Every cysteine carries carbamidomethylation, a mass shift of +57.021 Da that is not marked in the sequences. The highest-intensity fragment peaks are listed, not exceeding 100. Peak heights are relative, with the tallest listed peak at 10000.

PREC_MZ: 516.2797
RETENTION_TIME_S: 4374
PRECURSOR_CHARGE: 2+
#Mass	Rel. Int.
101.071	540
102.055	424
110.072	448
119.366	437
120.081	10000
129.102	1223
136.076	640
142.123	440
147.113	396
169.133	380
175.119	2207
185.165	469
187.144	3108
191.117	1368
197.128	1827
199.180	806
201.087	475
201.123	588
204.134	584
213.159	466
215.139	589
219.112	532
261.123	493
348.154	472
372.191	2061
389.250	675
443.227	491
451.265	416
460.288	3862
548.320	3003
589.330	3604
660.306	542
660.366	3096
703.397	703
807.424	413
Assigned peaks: 175.119 -> y1, 389.250 -> y3, 460.288 -> y4, 589.330 -> y5, 660.366 -> y6, 372.191 -> b3, 443.227 -> b4, 197.128 -> a2, 187.144 -> internal TL-CO, 191.117 -> internal FA-CO, 201.087 -> internal AE, 215.139 -> internal TL, 219.112 -> internal FA, 348.154 -> internal FAE, 101.071 -> imm Q, 102.055 -> imm E, 120.081 -> imm F
Call: [Gln->pyro-Glu]-QIFAEATLR
ID confidence: 99%
Formula: C47H74N12O14
Calculated monoisotopic mass: 1030.5447 Da
Matched intensity: 74%
Bond coverage: 5 of 8
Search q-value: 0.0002
Organism: Mus musculus
Order taken from the database: Q1-F3, T7-L8

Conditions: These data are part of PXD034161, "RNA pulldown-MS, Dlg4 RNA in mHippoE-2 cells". Origin (species): Mus musculus. Recorded for this sample: strain: mHippoE-2; material: hippocampal cell line lysate; extract: RNA pulldown, streptavidin-agarose, biotin elution. The protein sample was treated with trypsin for digestion. Acquired on Q Exactive HF.